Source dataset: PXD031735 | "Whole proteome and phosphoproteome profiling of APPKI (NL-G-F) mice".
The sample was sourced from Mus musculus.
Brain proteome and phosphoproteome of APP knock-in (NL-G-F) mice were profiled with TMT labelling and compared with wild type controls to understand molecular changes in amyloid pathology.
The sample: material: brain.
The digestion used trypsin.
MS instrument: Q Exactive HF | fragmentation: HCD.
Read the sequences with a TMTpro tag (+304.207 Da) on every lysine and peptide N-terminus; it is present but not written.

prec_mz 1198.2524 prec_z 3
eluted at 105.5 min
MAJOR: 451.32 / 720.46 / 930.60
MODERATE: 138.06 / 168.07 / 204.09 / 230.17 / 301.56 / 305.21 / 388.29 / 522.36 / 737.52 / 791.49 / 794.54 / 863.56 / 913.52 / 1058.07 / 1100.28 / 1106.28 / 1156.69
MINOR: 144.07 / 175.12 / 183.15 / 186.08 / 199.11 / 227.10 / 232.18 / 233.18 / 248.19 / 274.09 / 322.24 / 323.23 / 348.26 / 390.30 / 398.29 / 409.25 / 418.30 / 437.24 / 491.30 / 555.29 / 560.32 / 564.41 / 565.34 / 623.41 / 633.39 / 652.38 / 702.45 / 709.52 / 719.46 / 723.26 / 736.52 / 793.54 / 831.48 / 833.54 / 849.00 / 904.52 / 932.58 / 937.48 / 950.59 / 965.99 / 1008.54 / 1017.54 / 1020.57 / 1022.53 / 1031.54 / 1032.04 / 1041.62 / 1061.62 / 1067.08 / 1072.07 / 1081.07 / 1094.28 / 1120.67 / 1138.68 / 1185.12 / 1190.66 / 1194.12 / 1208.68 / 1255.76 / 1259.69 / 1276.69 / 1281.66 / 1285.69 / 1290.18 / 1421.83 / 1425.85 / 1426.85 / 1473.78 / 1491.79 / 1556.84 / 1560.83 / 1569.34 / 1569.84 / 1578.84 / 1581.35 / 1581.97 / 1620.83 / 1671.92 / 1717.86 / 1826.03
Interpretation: KGS[Phospho]S[Phospho]EES[Phospho]VDEDRGLVPEPLPTAK, 0.60 or something unlisted, 0.40
Fragment matches:
- 199.11: int. PT
- 227.10: int. PE
- 305.21: intact tag
- 409.25: int. PLPT
- 437.24: int. PEPL
- 451.32: y1
- 522.36: y2
- 623.41: y3
- 702.45: y4-H2O
- 709.52: a1
- 720.46: y4
- 737.52: b1
- 791.49: y12 2+
- 794.54: b2
- 833.54: y5
- 849.00: y13 2+
- 863.56: b3-H3PO4
- 904.52: y14-H2O 2+
- 913.52: y14 2+
- 930.60: y6
- 1020.57: y16 2+
- 1041.62: y7-H2O
- 1138.68: y8-H2O
- 1156.69: y8
- 1255.76: y9
- 1581.97: y12
- 1826.03: y14